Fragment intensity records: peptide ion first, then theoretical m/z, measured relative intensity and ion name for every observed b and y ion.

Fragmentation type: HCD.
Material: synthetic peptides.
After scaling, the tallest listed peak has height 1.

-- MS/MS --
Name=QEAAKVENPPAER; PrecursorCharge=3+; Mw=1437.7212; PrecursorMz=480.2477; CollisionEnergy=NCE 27
mz	Rel. Int.	ion
175.119	0.120	y1
258.108	0.050	b2
285.156	0.870	y5++
329.146	0.040	b3
375.199	0.080	y3
472.251	1.000	y4
520.280	0.180	y9++
555.799	0.090	y10++
568.291	0.050	b11++
569.304	0.850	y5
591.317	0.450	y11++
655.839	0.180	y12++
683.347	0.190	y6
756.389	0.050	b7
812.390	0.140	y7
911.458	0.070	y8

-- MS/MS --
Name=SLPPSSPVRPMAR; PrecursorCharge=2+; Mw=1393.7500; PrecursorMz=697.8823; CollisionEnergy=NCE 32
mz	Rel. Int.	ion
175.119	0.100	y1
201.123	0.040	b2
413.739	0.020	y7++
474.249	0.050	y4
549.298	0.040	y10++
597.824	1.000	y11++
654.366	0.020	y12++
826.472	0.020	y7
921.515	0.020	b9
1097.588	0.060	y10
1194.641	0.030	y11
1220.646	0.050	b12

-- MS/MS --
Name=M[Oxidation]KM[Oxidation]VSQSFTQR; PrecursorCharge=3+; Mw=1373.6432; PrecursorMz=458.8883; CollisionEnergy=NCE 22
mz	Rel. Int.	ion
175.119	0.030	y1
202.616	0.030	y3++
261.624	0.010	b4++
276.150	0.100	y4++
303.178	0.080	y2
305.140	0.220	b5++
319.666	0.090	y5++
369.170	0.160	b6++
383.696	0.060	y6++
404.225	0.590	y3
412.686	0.150	b7++
423.173	0.050	b3
427.212	0.040	y7++
486.220	0.030	b8++
522.241	0.190	b4
536.744	0.010	b9++
551.294	0.510	y4
609.273	0.130	b5
614.311	0.030	y10++
638.326	1.000	y5
737.332	0.070	b6
766.384	0.240	y6
824.364	0.050	b7
853.416	0.020	y7

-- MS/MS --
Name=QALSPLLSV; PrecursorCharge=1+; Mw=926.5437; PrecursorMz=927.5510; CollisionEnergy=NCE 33
mz	Rel. Int.	ion
118.086	0.010	y1
200.103	0.450	b2
205.118	0.210	y2
313.187	0.800	b3
318.202	0.300	y3
400.219	0.440	b4
431.286	0.050	y4
497.272	0.160	b5
528.339	1.000	y5
610.356	0.250	b6
615.371	0.120	y6
723.440	0.090	b7
810.472	0.040	b8

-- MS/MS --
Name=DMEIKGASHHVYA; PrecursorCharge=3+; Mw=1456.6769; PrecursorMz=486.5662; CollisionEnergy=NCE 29
mz	Rel. Int.	ion
247.075	0.320	b2
253.118	0.630	y2
352.187	0.030	y3
357.172	0.030	y6++
376.117	0.270	b3
421.201	0.040	y8++
485.249	0.250	y9++
541.791	0.300	y10++
553.756	1.000	b10++
603.290	0.980	b11++
606.312	0.750	y11++
626.305	0.050	y5
671.832	0.090	y12++
684.822	0.170	b12++
713.337	0.050	y6
745.355	0.030	b7
841.395	0.150	y8
969.446	0.240	b9